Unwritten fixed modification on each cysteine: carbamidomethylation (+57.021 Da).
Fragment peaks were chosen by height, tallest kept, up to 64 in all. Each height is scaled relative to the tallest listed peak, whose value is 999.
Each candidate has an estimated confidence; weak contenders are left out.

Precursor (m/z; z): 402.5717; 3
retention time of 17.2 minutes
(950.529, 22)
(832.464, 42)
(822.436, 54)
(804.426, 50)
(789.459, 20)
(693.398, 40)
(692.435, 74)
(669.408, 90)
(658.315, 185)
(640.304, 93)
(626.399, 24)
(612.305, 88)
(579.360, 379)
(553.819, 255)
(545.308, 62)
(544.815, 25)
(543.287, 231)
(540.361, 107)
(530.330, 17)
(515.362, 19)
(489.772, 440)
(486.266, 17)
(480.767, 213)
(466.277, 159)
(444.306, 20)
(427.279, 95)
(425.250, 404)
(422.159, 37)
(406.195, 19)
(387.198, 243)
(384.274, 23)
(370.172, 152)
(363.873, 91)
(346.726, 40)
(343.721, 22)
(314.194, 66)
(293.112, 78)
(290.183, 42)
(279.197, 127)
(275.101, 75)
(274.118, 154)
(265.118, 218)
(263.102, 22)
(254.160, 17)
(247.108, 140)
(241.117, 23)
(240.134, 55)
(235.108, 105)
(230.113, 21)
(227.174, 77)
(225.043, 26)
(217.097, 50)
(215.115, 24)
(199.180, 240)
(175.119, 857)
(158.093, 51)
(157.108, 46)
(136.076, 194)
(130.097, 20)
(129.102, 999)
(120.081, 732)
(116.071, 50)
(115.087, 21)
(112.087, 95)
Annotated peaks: 175.119 [y1 +R], 444.306 [y3 +LR], 279.197 [y4^2+ +L], 343.721 [y5^2+ +E], 425.250 [y6^2+ +Y], 489.772 [y7^2+ +E], 553.819 [y8^2+ +K], 157.108 [y1-H2O], 158.093 [y1-NH3], 314.194 [y2-NH3], 427.279 [y3-NH3], 540.361 [y4-NH3], 669.408 [y5-NH3], 832.464 [y6-NH3], 480.767 [y7-H2O^2+], 544.815 [y8-H2O^2+], 545.308 [y8-NH3^2+], 406.195 [YEL internal], 422.159 [EYE internal], 112.087 [immonium R-NH3], 136.076 [immonium Y]
Match: VKEYELLRR (very high)
PTMs: none
Monoisotopic mass: 1204.6928 Da
Error: +0.4 ppm
Share of listed intensity explained: 39%
Cleavages seen: 7 of 8
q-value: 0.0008
Precursor neutral mass: 1204.693 Da

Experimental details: Source organism: Arabidopsis thaliana. Anti-FLAG immunoprecipitation from three-day-old seedlings; elution in SDS buffer, Coomassie gel, in-gel DTT reduction, iodoacetamide alkylation, trypsin digestion, acetonitrile peptide extraction; nanoLC-MS/MS on Q Exactive. Sample details: material: seedlings, 3 days old; strain: Col-0; genotype: pACTIN2::FLAG-eL18y transgenic; extract: anti-FLAG immunoprecipitate; method: in-gel digest, nanoLC-MS/MS Q Exactive. Proteins were digested with trypsin. The peptide ions were fragmented by HCD.